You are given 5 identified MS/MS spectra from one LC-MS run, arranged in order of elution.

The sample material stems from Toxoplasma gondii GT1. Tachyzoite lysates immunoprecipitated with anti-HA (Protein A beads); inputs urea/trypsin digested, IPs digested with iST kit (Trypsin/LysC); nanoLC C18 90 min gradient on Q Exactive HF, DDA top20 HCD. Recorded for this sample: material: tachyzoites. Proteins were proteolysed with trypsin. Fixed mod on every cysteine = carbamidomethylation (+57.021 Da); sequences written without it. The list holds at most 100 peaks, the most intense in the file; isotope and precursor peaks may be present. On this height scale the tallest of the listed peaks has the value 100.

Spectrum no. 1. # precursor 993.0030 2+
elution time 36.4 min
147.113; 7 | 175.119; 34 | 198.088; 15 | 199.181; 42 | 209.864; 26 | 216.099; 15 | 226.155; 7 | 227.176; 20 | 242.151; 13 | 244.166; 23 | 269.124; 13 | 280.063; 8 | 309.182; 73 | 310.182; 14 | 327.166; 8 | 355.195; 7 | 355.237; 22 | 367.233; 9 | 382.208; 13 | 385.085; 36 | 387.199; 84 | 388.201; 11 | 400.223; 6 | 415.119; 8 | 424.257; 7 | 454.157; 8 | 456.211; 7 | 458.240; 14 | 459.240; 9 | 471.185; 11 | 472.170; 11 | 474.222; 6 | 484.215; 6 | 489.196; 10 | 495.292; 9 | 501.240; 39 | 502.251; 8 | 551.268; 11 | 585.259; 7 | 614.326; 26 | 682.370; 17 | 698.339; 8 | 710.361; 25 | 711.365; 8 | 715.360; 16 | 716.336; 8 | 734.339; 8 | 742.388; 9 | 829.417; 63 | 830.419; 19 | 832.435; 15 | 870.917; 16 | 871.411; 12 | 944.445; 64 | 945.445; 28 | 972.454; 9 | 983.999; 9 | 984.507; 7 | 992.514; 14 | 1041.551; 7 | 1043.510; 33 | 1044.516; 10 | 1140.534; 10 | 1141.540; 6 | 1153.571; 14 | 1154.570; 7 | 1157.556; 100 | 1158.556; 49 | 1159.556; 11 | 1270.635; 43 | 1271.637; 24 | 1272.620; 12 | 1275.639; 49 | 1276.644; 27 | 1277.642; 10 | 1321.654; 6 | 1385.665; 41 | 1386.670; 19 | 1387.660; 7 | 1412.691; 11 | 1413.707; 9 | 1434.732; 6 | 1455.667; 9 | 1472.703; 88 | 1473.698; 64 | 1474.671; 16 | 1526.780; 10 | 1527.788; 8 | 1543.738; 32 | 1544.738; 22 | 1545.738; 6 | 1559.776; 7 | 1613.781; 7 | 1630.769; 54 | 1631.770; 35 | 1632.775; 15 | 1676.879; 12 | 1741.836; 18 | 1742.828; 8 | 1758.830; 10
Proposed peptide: LIQSASDINVDSQLNPDR
Assignment confidence: 0.99
Lower-ranked matches: none in contention
Organism: Toxoplasma gondii
Peak annotations: 175.119 is y1; 198.088 is int(QS-H2O); 199.181 is a2; 216.099 is int(QS); 227.176 is b2; 242.151 is int(IQ); 355.237 is b3; 387.199 is y3; 388.201 is y3 iso1; 400.223 is int(IQSA); 424.257 is b4-H2O; 484.215 is y4-NH3; 495.292 is b5-H2O; 501.240 is y4; 614.326 is y5; 698.339 is b7-NH3; 715.360 is b7; 742.388 is y6; 829.417 is y7; 830.419 is y7 iso1; 870.917 is y16-H2O²⁺; 944.445 is y8; 945.445 is y8 iso1; 983.999 is precursor-H2O²⁺; 984.507 is precursor-H2O²⁺ iso1; 1041.551 is b10; 1043.510 is y9; 1044.516 is y9 iso1; 1140.534 is y10-NH3; 1141.540 is y10-NH3 iso1; 1157.556 is y10; 1158.556 is y10 iso1; 1159.556 is y10 iso2; 1270.635 is y11; 1271.637 is y11 iso1; 1385.665 is y12; 1386.670 is y12 iso1; 1455.667 is y13-NH3; 1472.703 is y13; 1473.698 is y13 iso1; 1543.738 is y14; 1544.738 is y14 iso1; 1545.738 is y14 iso2; 1630.769 is y15; 1631.770 is y15 iso1; 1632.775 is y15 iso2; 1758.830 is y16

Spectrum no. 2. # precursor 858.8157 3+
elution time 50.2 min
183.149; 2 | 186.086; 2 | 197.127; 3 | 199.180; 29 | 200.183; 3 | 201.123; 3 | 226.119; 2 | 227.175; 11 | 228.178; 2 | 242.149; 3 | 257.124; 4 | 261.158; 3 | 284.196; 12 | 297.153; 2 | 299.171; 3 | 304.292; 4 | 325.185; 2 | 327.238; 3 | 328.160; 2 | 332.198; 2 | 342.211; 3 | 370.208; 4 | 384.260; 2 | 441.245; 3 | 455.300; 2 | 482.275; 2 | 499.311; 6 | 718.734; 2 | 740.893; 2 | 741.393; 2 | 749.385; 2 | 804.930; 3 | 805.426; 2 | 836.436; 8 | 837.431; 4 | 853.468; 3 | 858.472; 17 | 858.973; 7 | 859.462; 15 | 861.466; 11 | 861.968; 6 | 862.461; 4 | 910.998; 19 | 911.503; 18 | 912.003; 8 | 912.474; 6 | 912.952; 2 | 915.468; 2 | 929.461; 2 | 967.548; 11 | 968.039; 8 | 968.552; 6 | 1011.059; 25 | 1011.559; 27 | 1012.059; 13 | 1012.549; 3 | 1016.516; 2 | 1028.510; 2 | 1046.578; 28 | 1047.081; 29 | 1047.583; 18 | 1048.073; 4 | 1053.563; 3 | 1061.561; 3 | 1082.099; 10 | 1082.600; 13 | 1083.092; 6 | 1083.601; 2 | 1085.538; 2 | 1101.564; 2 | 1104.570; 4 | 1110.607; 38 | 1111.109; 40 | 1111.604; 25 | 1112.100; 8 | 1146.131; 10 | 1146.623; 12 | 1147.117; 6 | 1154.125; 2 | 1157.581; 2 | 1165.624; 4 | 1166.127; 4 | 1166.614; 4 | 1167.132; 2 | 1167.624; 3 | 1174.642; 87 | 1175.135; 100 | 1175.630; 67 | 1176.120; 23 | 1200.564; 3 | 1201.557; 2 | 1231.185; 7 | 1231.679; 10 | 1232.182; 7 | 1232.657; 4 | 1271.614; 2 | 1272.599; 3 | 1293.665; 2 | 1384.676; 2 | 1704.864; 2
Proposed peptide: ILGAGAASIVIQAVQETVPQEPARR
Assignment confidence: 0.99
Lower-ranked matches: none in contention
Organism: Toxoplasma gondii
Peak annotations: 186.086 is int(GAG); 197.127 is int(VP); 199.180 is a2; 200.183 is a2 iso1; 201.123 is int(SI); 226.119 is int(PQ); 227.175 is b2; 228.178 is b2 iso1; 242.149 is int(IQ); 257.124 is int(GAGA); 284.196 is b3; 299.171 is int(QAV); 325.185 is int(VPQ); 482.275 is y4-NH3; 499.311 is y4; 740.893 is y13²⁺; 741.393 is y13²⁺ iso1; 804.930 is y14²⁺; 805.426 is y14²⁺ iso1; 836.436 is y7-NH3; 837.431 is y7-NH3 iso1; 853.468 is y7; 861.466 is y15²⁺; 861.968 is y15²⁺ iso1; 910.998 is y16²⁺; 911.503 is y16²⁺ iso1; 912.003 is y16²⁺ iso2; 967.548 is y17²⁺; 1011.059 is y18²⁺; 1011.559 is y18²⁺ iso1; 1012.059 is y18²⁺ iso2; 1046.578 is y19²⁺; 1047.081 is y19²⁺ iso1; 1047.583 is y19²⁺ iso2; 1053.563 is y9; 1082.099 is y20²⁺; 1082.600 is y20²⁺ iso1; 1083.092 is y20²⁺ iso2; 1083.601 is y20²⁺ iso3; 1110.607 is y21²⁺; 1111.109 is y21²⁺ iso1; 1111.604 is y21²⁺ iso2; 1112.100 is y21²⁺ iso3; 1146.131 is y22²⁺; 1146.623 is y22²⁺ iso1; 1147.117 is y22²⁺ iso2; 1165.624 is y23-H2O²⁺; 1166.127 is y23-H2O²⁺ iso1; 1174.642 is y23²⁺; 1175.135 is y23²⁺ iso1; 1175.630 is y23²⁺ iso2; 1231.185 is y24²⁺; 1231.679 is y24²⁺ iso1; 1232.182 is y24²⁺ iso2; 1293.665 is y11-NH3

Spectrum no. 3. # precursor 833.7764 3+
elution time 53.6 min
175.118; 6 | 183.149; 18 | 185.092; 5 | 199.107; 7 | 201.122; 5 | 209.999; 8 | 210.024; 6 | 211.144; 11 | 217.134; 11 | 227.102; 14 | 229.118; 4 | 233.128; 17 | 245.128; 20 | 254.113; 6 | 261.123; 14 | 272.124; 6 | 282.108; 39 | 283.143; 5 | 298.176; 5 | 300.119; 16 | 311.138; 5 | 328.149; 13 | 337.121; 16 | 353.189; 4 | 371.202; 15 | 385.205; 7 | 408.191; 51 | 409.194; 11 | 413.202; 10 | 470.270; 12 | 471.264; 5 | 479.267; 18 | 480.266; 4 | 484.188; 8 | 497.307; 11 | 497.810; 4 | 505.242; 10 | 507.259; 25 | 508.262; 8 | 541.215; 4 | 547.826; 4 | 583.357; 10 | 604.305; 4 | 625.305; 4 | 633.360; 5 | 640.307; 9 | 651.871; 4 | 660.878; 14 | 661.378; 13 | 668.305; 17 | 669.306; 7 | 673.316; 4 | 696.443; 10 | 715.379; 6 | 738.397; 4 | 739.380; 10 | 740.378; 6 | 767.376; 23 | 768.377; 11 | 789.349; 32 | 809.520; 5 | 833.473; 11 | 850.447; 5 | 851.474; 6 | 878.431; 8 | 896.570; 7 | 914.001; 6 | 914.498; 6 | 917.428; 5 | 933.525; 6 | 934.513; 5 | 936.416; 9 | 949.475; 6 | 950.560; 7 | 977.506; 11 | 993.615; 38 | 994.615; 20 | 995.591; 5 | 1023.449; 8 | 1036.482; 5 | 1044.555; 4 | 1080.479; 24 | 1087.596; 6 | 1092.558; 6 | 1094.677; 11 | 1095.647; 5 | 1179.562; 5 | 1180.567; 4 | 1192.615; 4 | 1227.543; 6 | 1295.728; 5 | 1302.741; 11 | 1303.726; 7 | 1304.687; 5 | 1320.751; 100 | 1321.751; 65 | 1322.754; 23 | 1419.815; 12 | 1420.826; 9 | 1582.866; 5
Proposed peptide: DSPLPYPFYVPETPSLLIVHSK
Assignment confidence: 0.99
Lower-ranked matches: none in contention
Organism: Toxoplasma gondii
Peak annotations: 272.124 is a3; 282.108 is b3-H2O; 298.176 is int(SPL); 300.119 is b3; 328.149 is int(PET); 353.189 is y3-H2O; 371.202 is y3; 385.205 is a4; 408.191 is int(YPF); 409.194 is int(YPF) iso1; 413.202 is b4; 470.270 is y4; 497.307 is y9²⁺; 497.810 is y9²⁺ iso1; 505.242 is int(PYPF); 507.259 is int(PFYV); 508.262 is int(PFYV) iso1; 547.826 is y10²⁺; 583.357 is y5; 651.871 is y12-H2O²⁺; 660.878 is y12²⁺; 661.378 is y12²⁺ iso1; 668.305 is int(PYPFY); 669.306 is int(PYPFY) iso1; 673.316 is b6; 696.443 is y6; 715.379 is int(PLPYPF); 767.376 is int(PYPFYV); 768.377 is int(PYPFYV) iso1; 809.520 is y7; 896.570 is y8; 914.001 is y16²⁺; 914.498 is y16²⁺ iso1; 917.428 is b8; 993.615 is y9; 994.615 is y9 iso1; 1080.479 is b9; 1179.562 is b10; 1180.567 is b10 iso1; 1302.741 is y12-H2O; 1303.726 is y12-NH3; 1320.751 is y12; 1321.751 is y12 iso1; 1322.754 is y12 iso2; 1419.815 is y13; 1420.826 is y13 iso1; 1582.866 is y14

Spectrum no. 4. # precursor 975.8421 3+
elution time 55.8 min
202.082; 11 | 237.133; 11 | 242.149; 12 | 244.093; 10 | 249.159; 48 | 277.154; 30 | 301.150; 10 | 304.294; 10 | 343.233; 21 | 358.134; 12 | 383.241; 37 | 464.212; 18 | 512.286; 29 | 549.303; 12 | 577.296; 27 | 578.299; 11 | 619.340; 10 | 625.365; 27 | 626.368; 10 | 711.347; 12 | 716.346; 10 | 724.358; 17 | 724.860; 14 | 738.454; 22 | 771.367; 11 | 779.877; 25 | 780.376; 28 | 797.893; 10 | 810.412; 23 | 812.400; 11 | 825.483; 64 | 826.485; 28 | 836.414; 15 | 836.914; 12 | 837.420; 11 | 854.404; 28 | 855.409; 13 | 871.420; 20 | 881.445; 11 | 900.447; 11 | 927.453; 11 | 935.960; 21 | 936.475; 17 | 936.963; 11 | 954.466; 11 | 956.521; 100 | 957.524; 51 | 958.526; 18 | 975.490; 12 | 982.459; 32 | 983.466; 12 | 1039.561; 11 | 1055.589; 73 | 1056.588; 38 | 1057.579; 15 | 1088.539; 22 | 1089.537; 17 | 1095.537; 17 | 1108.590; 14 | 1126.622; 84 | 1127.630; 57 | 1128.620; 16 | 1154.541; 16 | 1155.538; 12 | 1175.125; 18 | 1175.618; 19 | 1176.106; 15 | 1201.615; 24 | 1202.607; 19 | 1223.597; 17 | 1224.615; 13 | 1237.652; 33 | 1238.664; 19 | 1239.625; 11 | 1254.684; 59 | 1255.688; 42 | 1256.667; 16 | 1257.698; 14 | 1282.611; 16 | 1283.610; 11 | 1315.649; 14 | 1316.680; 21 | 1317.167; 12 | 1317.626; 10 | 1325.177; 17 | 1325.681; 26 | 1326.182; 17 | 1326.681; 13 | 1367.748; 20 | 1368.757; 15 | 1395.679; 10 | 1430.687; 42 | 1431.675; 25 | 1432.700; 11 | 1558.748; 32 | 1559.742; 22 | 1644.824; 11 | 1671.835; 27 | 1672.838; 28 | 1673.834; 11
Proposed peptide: IYSNVPREEINDQLQAVMSLLEHVK
Assignment confidence: 0.99
Lower-ranked matches: none in contention
Organism: Toxoplasma gondii
Peak annotations: 202.082 is int(SN); 237.133 is int(HV); 242.149 is int(QL); 244.093 is int(DQ); 249.159 is a2; 277.154 is b2; 301.150 is int(SNV); 358.134 is int(NDQ); 383.241 is y3; 464.212 is int(YSNV); 512.286 is y4; 549.303 is a5; 577.296 is b5; 578.299 is b5 iso1; 619.340 is y11-NH3²⁺; 625.365 is y5; 626.368 is y5 iso1; 738.454 is y6; 771.367 is b13-NH3²⁺; 779.877 is b13²⁺; 780.376 is b13²⁺ iso1; 825.483 is y7; 826.485 is y7 iso1; 836.414 is b14²⁺; 836.914 is b14²⁺ iso1; 837.420 is b14²⁺ iso2; 900.447 is b15²⁺; 927.453 is b16-NH3²⁺; 935.960 is b16²⁺; 956.521 is y8; 957.524 is y8 iso1; 958.526 is y8 iso2; 1055.589 is y9; 1056.588 is y9 iso1; 1088.539 is b9; 1089.537 is b9 iso1; 1126.622 is y10; 1127.630 is y10 iso1; 1175.125 is y20²⁺; 1175.618 is y20²⁺ iso1; 1201.615 is b10; 1237.652 is y11-NH3; 1238.664 is y11-NH3 iso1; 1254.684 is y11; 1255.688 is y11 iso1; 1315.649 is b11; 1316.680 is y23-NH3²⁺; 1325.177 is y23²⁺; 1325.681 is y23²⁺ iso1; 1326.182 is y23²⁺ iso2; 1326.681 is y23²⁺ iso3; 1367.748 is y12; 1368.757 is y12 iso1; 1430.687 is b12; 1558.748 is b13; 1559.742 is b13 iso1; 1671.835 is b14; 1672.838 is b14 iso1; 1673.834 is b14 iso2

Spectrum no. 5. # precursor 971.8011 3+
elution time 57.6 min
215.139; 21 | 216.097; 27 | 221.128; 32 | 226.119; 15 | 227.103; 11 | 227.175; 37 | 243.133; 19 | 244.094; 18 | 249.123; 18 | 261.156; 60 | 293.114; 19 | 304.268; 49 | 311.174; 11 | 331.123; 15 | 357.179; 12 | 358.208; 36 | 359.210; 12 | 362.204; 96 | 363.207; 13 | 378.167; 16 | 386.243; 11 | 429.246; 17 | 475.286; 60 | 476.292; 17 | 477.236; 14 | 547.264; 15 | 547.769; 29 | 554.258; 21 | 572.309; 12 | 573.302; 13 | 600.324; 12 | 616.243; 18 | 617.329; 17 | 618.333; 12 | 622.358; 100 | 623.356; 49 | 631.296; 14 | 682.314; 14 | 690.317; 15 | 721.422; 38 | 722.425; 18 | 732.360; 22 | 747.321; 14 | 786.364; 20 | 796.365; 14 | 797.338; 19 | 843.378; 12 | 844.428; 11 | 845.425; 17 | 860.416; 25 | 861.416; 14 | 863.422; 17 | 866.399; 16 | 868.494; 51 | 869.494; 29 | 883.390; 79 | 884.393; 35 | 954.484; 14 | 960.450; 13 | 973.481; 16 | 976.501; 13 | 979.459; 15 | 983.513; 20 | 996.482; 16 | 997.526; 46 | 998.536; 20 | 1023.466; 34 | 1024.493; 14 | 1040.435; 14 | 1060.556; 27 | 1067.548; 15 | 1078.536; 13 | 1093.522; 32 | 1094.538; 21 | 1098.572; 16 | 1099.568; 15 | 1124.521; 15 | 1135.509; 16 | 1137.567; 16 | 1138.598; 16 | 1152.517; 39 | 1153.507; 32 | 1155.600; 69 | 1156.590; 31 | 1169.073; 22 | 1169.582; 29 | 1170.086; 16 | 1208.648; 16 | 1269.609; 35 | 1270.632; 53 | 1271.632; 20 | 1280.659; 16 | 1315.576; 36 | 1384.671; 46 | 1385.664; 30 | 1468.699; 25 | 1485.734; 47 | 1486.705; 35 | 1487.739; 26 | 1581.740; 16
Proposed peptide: IIENFDAGYEYLTNDGTEFVFLTNK
Assignment confidence: 0.99
Lower-ranked matches: none in contention
Organism: Toxoplasma gondii
Peak annotations: 215.139 is int(LT); 216.097 is int(TN); 227.175 is b2; 243.133 is int(IE); 244.094 is int(EN); 261.156 is y2; 293.114 is int(YE); 331.123 is int(TND); 357.179 is int(IEN); 362.204 is y3; 363.207 is y3 iso1; 378.167 is int(TEF); 475.286 is y4; 476.292 is y4 iso1; 477.236 is int(TEFV); 617.329 is b5; 618.333 is b5 iso1; 622.358 is y5; 623.356 is y5 iso1; 721.422 is y6; 722.425 is y6 iso1; 732.360 is b6; 786.364 is b7-NH3; 843.378 is b8-NH3; 860.416 is b8; 861.416 is b8 iso1; 868.494 is y7; 869.494 is y7 iso1; 997.526 is y8; 998.536 is y8 iso1; 1023.466 is b9; 1098.572 is y9; 1099.568 is y9 iso1; 1124.521 is a10; 1135.509 is b10-NH3; 1138.598 is y10-NH3; 1152.517 is b10; 1155.600 is y10; 1270.632 is y11; 1271.632 is y11 iso1; 1315.576 is b11; 1384.671 is y12; 1385.664 is y12 iso1; 1468.699 is y13-NH3; 1485.734 is y13